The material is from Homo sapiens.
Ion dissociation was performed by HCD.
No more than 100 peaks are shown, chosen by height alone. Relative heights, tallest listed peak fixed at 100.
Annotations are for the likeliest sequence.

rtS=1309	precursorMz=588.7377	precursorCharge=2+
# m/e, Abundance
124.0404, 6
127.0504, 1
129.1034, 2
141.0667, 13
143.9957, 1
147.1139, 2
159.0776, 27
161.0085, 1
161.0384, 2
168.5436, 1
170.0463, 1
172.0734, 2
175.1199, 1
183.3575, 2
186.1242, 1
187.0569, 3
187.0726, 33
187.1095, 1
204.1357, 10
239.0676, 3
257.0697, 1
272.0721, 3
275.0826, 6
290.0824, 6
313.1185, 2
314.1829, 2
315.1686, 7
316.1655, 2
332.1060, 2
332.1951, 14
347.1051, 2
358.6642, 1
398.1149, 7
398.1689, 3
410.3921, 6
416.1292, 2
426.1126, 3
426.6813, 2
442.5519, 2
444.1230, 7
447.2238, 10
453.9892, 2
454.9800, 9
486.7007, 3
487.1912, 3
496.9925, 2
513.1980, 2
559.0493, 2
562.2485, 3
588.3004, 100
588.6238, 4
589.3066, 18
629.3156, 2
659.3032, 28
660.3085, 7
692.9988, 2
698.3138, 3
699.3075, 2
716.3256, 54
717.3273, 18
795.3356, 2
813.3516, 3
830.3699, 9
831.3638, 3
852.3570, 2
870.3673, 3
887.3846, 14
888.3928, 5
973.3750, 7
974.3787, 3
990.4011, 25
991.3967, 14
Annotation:
129.1034,y1-H2O
147.1139,y1
172.0734,internal-GN
186.1242,y2-H2O
187.1095,y2-NH3
204.1357,y2
272.0721,b2-H2O
290.0824,b2
314.1829,y3-H2O
315.1686,y3-NH3
332.1060,internal-C(cam)GN
332.1951,y3
347.1051,b3
358.6642,y7++
444.1230,b4-NH3
447.2238,y4
513.1980,internal-PDDQG
562.2485,y5
659.3032,y6
660.3085,y6 isotope
698.3138,y7-H2O
716.3256,y7
717.3273,y7 isotope
830.3699,y8
870.3673,y9-NH3
887.3846,y9
888.3928,y9 isotope
Candidate peptides: {"EC(cam)GNGPDDQGK": "near certain"}
Molecular formula: C44H69N15O21S; Calculated monoisotopic mass: 1175.4513 Da; Error: +8.1 ppm; Bond coverage: 9 of 10; Organism: Homo sapiens